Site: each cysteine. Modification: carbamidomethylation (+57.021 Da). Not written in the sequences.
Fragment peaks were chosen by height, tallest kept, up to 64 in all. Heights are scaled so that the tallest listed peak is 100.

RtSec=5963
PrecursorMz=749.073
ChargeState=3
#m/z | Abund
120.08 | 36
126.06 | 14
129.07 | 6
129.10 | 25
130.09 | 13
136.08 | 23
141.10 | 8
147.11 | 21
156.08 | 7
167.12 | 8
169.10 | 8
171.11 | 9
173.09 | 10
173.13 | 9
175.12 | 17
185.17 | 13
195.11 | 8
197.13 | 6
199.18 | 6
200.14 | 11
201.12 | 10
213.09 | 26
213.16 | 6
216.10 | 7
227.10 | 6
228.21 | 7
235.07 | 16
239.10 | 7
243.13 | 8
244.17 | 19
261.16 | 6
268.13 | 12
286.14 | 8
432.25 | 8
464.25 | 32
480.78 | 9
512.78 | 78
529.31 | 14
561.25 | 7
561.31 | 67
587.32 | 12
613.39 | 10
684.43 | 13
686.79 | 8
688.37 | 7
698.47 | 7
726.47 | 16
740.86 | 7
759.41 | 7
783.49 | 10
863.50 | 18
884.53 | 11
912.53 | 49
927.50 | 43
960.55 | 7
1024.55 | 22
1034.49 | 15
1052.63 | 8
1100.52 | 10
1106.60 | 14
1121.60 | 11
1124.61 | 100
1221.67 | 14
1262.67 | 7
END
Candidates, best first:
  RPVFILGEPDPPPAATPVM(ox)PK	almost certain
Intensity explained: 75% | Bonds covered: 12 of 20 | Residues the ladder does not order: R1-I5, P9-D10, P13-A14, P17-M19
Annotation: y1 = 147.11 | y2 = 244.17 | y5 = 587.32 | y6 = 688.37 | y7 = 759.41 | y9 = 927.50 | y9^2 = 464.25 | y10 = 1024.55 | y10^2 = 512.78 | y11 = 1121.60 | y11^2 = 561.31 | b5 = 613.39 | b6 = 726.47 | b7 = 783.49 | b8 = 912.53 | b10 = 1124.61 | b11 = 1221.67 | y1-H2O = 129.10 | y1-NH3 = 130.09 | y9-CH4SO = 863.50 | y9-CH4SO^2 = 432.25 | y10-CH4SO = 960.55 | y10-CH4SO^2 = 480.78 | y11-CH4SO^2 = 529.31 | b10-H2O = 1106.60 | a6 = 698.47 | a8 = 884.53 | internal PA-CO = 141.10 | internal PP-CO = 167.12 | internal PA = 169.10 | internal LG = 171.11 | internal AT = 173.09 | internal PP = 195.11 | internal PV = 197.13 | internal PD = 213.09 | internal EP = 227.10 | internal FI = 261.16 | F immonium = 120.08

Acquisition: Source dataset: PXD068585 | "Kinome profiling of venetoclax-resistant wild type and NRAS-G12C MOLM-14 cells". Organism(s): Homo sapiens. Sample conditions: strain: MOLM-14; material: cells; genotype: NRAS G12C; extract: multiplexed kinase inhibitor bead enrichment. Proteins were subjected to digestion with trypsin. Setup: Q Exactive HF, HCD.